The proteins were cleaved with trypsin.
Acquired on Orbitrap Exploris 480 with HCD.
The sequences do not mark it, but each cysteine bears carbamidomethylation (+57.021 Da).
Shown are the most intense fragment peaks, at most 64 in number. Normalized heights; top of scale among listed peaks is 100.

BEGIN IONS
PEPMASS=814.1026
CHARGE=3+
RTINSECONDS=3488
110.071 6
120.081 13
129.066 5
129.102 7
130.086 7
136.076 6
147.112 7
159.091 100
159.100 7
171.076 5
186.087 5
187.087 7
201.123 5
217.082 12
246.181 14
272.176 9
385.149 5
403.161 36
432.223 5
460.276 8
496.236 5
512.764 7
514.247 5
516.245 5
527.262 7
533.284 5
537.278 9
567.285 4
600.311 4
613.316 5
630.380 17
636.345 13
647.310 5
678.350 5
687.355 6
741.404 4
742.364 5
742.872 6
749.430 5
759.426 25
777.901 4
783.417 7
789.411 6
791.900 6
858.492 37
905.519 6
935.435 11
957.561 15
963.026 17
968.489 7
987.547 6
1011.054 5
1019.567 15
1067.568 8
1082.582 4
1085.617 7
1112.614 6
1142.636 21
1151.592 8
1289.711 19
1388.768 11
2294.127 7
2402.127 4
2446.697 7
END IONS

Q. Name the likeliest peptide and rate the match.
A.
- TDWLDGKHVVFGQVVEGLDVVK (99%)

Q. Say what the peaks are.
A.
ion	m/z
immonium H	110.071
immonium F	120.081
y1-H2O	129.102
y1-NH3	130.086
y1	147.112
immonium W	159.091
int GQ	186.087
b2	217.082
y2	246.181
b3-H2O	385.149
b3	403.161
int VFGQ	432.223
y4	460.276
b4	516.245
b10-H2O^2	567.285
y6	630.380
y12-H2O^2	636.345
b12^2	678.350
y7-H2O	741.404
b13^2	742.364
y7	759.426
b14^2	791.900
y8	858.492
y17^2	905.519
b8-H2O	935.435
y9	957.561
y18^2	963.026
y19-NH3^2	1011.054
y19^2	1019.567
y10	1085.617
y20^2	1112.614
y11	1142.636
b10	1151.592
y12	1289.711
y13	1388.768

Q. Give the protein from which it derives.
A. 26S proteasome regulatory subunit RPN10 (HID58_024447, A0ABQ8D4X8, Brassica napus), residues 105 to 126 (not unique: other genes encoding it, 3).

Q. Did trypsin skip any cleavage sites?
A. The missed-cleavage count is 1, with no cut after K7.

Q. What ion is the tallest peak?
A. Ion immonium W is the peak at m/z 159.091: the immonium ion of tryptophan.